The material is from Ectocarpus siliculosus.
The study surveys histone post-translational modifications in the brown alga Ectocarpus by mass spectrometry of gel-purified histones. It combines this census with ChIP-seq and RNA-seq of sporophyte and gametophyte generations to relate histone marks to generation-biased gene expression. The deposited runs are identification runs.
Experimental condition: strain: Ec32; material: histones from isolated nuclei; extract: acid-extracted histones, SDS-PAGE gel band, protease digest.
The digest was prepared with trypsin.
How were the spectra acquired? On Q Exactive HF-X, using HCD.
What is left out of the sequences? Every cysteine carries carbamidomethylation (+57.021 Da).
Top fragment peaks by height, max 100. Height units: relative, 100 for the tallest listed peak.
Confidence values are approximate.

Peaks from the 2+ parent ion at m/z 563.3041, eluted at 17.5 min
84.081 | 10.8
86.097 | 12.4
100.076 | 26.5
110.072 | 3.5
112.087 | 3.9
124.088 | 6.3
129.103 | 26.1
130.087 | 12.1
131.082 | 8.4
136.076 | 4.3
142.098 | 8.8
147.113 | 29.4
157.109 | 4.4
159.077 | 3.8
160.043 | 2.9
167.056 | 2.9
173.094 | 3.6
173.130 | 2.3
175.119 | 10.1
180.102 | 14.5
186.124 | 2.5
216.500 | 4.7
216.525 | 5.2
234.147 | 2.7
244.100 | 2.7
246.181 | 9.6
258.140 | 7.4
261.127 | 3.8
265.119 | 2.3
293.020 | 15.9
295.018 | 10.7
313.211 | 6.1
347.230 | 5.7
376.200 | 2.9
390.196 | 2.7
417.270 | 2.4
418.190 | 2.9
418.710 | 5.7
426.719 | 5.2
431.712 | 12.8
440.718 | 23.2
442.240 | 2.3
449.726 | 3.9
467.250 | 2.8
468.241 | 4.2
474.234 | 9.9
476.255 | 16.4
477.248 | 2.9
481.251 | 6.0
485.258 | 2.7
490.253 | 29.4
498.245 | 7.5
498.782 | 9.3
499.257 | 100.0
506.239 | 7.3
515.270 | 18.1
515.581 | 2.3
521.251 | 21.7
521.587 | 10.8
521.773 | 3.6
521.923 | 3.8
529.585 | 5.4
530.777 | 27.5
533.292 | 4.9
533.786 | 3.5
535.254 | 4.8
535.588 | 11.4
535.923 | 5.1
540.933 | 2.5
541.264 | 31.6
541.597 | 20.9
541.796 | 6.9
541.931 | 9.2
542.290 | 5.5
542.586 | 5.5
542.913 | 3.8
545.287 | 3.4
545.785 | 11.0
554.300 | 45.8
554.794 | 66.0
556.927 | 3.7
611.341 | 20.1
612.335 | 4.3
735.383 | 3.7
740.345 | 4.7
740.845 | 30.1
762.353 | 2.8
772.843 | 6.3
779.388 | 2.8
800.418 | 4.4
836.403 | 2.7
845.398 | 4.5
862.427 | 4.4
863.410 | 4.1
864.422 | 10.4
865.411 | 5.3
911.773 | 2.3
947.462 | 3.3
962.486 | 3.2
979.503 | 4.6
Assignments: 147.11 y1, 246.18 y2, 347.23 y3, 611.34 y5, 485.26 y8²⁺, 313.21 b2, 515.27 b4, 258.14 b4²⁺, 779.39 b6, 390.20 b6²⁺, 440.72 b7²⁺, 979.50 b8, 490.25 b8²⁺, 129.10 y1-H2O, 130.09 y1-NH3, 476.26 y8-H2O²⁺, 498.25 b4-NH3, 762.35 b6-NH3, 862.43 b7-H2O, 863.41 b7-NH3, 431.71 b7-H2O²⁺, 962.49 b8-NH3, 481.25 b8-H2O²⁺, 554.30 precursor-H2O²⁺, 554.79 precursor-NH3²⁺, 84.08 imm K-NH3, 112.09 imm R-NH3, 136.08 imm Y
Peptide candidates: {"RRSDTYTVK": "99%"}
Modifications: none; Calculated monoisotopic mass: 1124.5938 Da; Intensity explained: 39%; Protein: ATP synthase gamma chain, chloroplastic (ATP, D8LBF0); Residues: 185-193; Organism: Ectocarpus siliculosus; Residues whose order the peaks leave open: S3-D4, T5-Y6